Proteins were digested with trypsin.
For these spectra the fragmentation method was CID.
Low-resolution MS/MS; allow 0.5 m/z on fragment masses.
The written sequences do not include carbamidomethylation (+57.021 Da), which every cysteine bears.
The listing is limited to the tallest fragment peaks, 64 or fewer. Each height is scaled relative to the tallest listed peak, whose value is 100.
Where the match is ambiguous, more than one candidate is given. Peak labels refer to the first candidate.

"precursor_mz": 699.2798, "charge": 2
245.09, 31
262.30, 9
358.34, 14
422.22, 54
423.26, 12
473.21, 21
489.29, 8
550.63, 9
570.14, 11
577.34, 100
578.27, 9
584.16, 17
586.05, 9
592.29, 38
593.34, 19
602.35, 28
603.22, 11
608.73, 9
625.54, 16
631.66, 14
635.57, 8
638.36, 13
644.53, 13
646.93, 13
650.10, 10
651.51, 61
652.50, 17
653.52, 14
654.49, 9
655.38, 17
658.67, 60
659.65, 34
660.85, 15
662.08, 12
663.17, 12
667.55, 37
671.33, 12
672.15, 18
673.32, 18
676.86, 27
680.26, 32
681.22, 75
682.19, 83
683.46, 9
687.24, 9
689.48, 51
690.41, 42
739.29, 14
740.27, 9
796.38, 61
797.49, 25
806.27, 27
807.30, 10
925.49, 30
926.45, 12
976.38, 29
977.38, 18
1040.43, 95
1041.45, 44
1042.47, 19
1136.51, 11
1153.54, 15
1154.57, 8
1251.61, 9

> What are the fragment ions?
- y(2) +DK, 262.30
- y(3) +C, 422.22
- y(5) +GL, 592.29
- y(6) +M[+15.9949], 739.29
- y(7) +G, 796.38
- y(8) +E, 925.49
- y(9) +D, 1040.43
- y(10) +I, 1153.54
- y(10)++, 577.34
- b(2) +DE, 245.09
- b(4) +ID, 473.21
- b(5) +E, 602.35
- b(7) +GM[+15.9949], 806.27
- b(9) +GL, 976.38
- b(11) +CD, 1251.61
- b(5)-H2O, 584.16
- b(10) or y(10)-NH3, 1136.51
- y(3) isotope, 423.26
- y(5) isotope, 593.34
- b(5) isotope, 603.22
- y(6) isotope, 740.27
- y(7) isotope, 797.49
- b(7) isotope, 807.30
- y(8) isotope, 926.45
- b(9) isotope, 977.38
- y(9) isotope, 1041.45
- y(10) isotope, 1154.57

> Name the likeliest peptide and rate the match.
DEIDEGM[+15.9949]GLCDK
Conf.: 99%

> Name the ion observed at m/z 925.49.
m/z 925.49 is assigned as y(8), that is, the last 8 residues (EGMGLCDK), charge 1+.

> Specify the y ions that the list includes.
y2, y3, y5, y6, y7, y8, y9 and y10.

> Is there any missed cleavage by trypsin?
Missed cleavages: none.